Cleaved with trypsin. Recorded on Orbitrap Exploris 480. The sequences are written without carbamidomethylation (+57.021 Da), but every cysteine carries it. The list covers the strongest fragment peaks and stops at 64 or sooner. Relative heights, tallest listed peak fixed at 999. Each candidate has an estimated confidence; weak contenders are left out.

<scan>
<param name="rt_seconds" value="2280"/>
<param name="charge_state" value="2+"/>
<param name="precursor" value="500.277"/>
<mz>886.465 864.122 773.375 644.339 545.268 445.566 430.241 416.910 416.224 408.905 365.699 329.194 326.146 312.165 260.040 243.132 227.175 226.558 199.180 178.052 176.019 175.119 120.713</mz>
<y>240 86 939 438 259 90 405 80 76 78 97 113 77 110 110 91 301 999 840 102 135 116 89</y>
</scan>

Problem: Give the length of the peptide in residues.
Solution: It has 9 residues.

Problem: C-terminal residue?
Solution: Arginine, R.

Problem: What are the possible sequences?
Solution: ILEVDTPGR
Confidence in the match: 0.99

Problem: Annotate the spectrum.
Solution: 175.119 is y1 | 329.194 is y3 | 430.241 is y4 | 545.268 is y5 | 644.339 is y6 | 773.375 is y7 | 886.465 is y8 | 227.175 is b2 | 312.165 is y3-NH3 | 199.180 is a2 | 243.132 is internal LE